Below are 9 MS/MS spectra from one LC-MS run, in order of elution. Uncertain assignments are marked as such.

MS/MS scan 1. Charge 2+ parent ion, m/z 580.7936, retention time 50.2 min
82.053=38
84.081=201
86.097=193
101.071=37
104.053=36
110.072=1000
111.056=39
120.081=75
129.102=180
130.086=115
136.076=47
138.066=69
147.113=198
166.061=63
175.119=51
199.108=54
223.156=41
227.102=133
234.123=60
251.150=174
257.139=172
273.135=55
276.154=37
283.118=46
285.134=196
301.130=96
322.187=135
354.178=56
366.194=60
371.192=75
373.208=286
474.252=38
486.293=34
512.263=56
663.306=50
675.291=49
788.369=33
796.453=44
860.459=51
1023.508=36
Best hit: HFVQM[+31.9898]LPEK
Probability correct: 90%
Bond coverage: 7 of 8
Matched peaks: 110.072: immonium H, 373.208: y3, 84.081: immonium K-NH3, 147.113: y1, 285.134: b2, 86.097: immonium L/I, 129.102: y1-H2O, 257.139: a2, 227.102: int(PE), 130.086: y1-NH3, 120.081: immonium F, 366.194: b3-H2O, 512.263: b4, 199.108: int(PE-CO), 675.291: b5, 276.154: y2, 101.071: immonium Q, 104.053: immonium M, 1023.508: y8, 486.293: y4, 788.369: b6

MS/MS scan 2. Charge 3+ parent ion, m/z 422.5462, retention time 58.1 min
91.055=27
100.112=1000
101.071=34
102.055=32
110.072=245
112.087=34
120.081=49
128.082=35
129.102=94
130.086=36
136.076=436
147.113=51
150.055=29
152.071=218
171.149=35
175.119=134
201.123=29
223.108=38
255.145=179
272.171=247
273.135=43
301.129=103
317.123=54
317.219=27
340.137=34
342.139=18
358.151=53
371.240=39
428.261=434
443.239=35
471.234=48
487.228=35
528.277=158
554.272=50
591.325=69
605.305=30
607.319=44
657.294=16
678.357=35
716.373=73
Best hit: unassigned

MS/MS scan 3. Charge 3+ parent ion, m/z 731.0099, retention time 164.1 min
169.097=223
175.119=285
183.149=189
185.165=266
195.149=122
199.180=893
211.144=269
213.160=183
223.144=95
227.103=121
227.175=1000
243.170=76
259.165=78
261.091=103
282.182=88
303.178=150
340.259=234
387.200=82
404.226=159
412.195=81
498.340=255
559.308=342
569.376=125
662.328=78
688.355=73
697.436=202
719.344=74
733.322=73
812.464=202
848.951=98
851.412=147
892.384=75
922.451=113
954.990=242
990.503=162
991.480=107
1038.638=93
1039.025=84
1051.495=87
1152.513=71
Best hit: FFDNNGTLVMEAYEPEVSK picked at isotope +1
Probability correct: 65%
Alternatives: FFDNN[+0.9840]GTLVMEAYEPEVSK (20%); something else (15%)
The extra dalton could be deamidation or an isotope peak.
Matched peaks for the first candidate: 559.308: y5, 851.412: y7, 922.451: y8, 1051.495: y9, 892.384: b8-NH3, 688.355: y6

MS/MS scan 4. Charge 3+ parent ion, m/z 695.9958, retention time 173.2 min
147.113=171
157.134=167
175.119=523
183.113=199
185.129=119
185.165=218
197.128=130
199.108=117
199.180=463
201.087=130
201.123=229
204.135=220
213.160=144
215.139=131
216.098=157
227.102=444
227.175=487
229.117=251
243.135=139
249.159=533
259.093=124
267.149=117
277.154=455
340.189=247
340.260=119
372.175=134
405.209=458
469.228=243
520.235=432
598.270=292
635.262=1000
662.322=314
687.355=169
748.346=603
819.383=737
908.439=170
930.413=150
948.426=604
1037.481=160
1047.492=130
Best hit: IYYPELEEVEALDDTER picked at isotope +2
Probability correct: 99%
Bond coverage: 10 of 16
Matched peaks: 635.262: y5, 819.383: y7, 948.426: y8, 748.346: y6, 249.159: a2, 175.119: y1, 405.209: y3, 277.154: b2, 227.102: int(PE), 520.235: y4, 598.270: int(PELEE), 229.117: int(EV), 340.189: int(PEL), 469.228: int(PELE), 201.123: int(EV-CO), 908.439: b7, 157.134: int(AL-CO), 1037.481: b8, 930.413: y8-H2O, 243.135: int(EL), 372.175: int(ELE), 215.139: int(EL-CO), 201.087: int(EA), 1047.492: y9, 259.093: int(EE), 185.129: int(AL), 199.108: int(PE-CO)

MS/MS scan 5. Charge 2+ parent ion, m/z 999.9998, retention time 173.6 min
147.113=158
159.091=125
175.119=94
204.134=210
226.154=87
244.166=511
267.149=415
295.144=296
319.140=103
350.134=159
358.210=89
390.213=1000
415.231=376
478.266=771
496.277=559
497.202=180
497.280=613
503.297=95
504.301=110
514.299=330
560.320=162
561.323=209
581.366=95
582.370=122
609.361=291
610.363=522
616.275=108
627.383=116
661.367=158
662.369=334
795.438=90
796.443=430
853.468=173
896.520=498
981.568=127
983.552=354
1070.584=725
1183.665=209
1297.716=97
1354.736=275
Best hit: FFSDFGNLSSPTAIVGNPK picked at isotope +1
Probability correct: 99%
Bond coverage: 14 of 18
Matched peaks: 1070.584: y11, 244.166: y2, 896.520: y9, 267.149: a2, 415.231: y4, 983.552: y10, 514.299: y5, 295.144: b2, 1354.736: y14, 1183.665: y12, 497.202: b4, 350.134: int(FSD), 147.113: y1, 627.383: y6, 319.140: int(FGN), 1297.716: y13, 358.210: y3, 226.154: y2-H2O

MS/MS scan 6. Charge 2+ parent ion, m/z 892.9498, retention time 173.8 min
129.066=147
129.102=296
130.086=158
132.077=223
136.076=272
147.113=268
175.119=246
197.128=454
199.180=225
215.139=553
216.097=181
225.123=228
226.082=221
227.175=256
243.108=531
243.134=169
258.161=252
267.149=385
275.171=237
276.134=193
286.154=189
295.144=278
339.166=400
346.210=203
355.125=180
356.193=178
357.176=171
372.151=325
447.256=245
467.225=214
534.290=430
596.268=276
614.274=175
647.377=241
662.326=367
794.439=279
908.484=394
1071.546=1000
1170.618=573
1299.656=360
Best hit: EINQEVYNFLSTAGAK picked at isotope +1
Probability correct: 99%
Bond coverage: 13 of 15
Matched peaks: 1071.546: y10, 1170.618: y11, 215.139: a2, 243.108: int(NQ), 534.290: y6, 339.166: b3-H2O, 908.484: y9, 1299.656: y12, 372.151: int(NQE), 129.102: y1-H2O, 794.439: y8, 596.268: b5-H2O, 136.076: immonium Y, 147.113: y1, 447.256: y5, 647.377: y7, 275.171: y3, 225.123: b2-H2O, 467.225: b4-H2O, 346.210: y4, 356.193: int(INQ), 614.274: b5, 357.176: b3, 243.134: b2, 130.086: y1-NH3, 129.066: int(AG)

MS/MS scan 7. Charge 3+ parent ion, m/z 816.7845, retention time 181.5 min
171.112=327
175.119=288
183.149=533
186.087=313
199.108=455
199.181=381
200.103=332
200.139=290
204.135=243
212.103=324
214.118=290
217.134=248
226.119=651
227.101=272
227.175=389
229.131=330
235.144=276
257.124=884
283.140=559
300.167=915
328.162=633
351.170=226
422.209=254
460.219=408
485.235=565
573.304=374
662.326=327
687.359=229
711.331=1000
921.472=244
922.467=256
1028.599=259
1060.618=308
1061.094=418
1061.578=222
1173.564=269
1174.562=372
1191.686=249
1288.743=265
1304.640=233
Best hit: GAAGAPTFNITAAITNKTIVLAM[+15.9949]GK picked at isotope +1
Probability correct: 70%
Alternatives: GAAGAPTFN[+0.9840]ITAAITNKTIVLAM[+15.9949]GK (20%)
The extra dalton could be deamidation or an isotope peak.
Matched peaks for the first candidate: 300.167: a5, 257.124: b4, 328.162: b5, 200.103: b3, 229.131: a4, 422.209: y4, 1191.686: y11, 204.135: y2, 351.170: y3

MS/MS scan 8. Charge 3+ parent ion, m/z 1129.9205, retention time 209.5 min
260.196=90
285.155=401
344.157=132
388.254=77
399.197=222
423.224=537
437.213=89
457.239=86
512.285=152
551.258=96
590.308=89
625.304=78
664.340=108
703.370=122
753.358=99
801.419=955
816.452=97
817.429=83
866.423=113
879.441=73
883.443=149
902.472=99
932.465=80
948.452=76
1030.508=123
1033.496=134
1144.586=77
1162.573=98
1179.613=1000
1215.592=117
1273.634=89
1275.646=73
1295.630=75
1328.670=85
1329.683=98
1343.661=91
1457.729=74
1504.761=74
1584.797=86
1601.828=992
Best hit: NAVNIEELFQGISQQIPPLDPHEISNNGAIK picked at isotope +2
Probability correct: 85%
Alternatives: something else (15%)
Bond coverage: 14 of 30
Matched peaks: 1179.613: y11, 1601.828: y15, 801.419: y15++, 423.224: int(PPLD), 285.155: b3, 399.197: b4, 512.285: b5, 883.443: b8, 344.157: int(SQQ), 1030.508: b9, 703.370: y7, 1215.592: b11, 866.423: b8-NH3, 1329.683: b12 isotope, 1162.573: y11-NH3, 816.452: y8, 260.196: y2, 590.308: y11++, 1584.797: y15-NH3, 457.239: int(ISQQ), 1328.670: b12, 388.254: y4, 1504.761: y14

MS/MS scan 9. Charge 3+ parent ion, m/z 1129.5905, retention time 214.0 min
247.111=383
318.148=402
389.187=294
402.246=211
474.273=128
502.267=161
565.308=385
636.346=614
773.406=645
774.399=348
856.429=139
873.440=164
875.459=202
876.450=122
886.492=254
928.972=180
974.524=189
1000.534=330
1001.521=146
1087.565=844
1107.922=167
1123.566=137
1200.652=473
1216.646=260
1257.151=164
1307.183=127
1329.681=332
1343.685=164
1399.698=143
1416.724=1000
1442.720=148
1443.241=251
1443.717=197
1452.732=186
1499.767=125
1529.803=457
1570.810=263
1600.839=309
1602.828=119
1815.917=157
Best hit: VM[+15.9949]AALSNAVKNLDNLSQALSELSNLHAYNLR picked at isotope +1
Probability correct: 70%
Alternatives: VM[+15.9949]AALSNAVKNLDN[+0.9840]LSQALSELSNLHAYNLR (20%); VM[+15.9949]AALSNAVKN[+0.9840]LDNLSQALSELSNLHAYNLR (5%)
The extra dalton could be deamidation or an isotope peak.
Matched peaks for the first candidate: 1416.724: y12, 1087.565: y9, 773.406: y6, 636.346: y5, 1200.652: y10, 1529.803: y13, 318.148: b3, 565.308: y4, 247.111: b2, 1329.681: y11, 1000.534: y8, 1600.839: y14, 389.187: b4, 1570.810: b15, 886.492: y7, 402.246: y3, 928.972: b18++, 1107.922: p-CH4SO+++, 873.440: b9, 1343.685: b13, 1257.151: y22++, 502.267: b5, 1815.917: y16, 1442.720: y26++, 1399.698: y12-NH3, 856.429: b9-NH3, 1123.566: p-NH3+++, 474.273: a5, 1307.183: b25++

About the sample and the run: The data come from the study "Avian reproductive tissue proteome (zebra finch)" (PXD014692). Material from Taeniopygia guttata was analysed. The study characterises the germline-restricted chromosome (GRC) of the zebra finch and tests whether GRC-linked gene paralogs are translated. Testes from seven males and ovaries from two females were analysed by gel-fractionated shotgun proteomics, searching for peptides specific to GRC-linked versus autosomal paralogs. Sample conditions: run type: fraction series; extract: RIPA buffer protein extract, SDS-PAGE in-gel tryptic digest. Digestion was done with trypsin. Fragmentation by HCD; spectra measured on Q Exactive.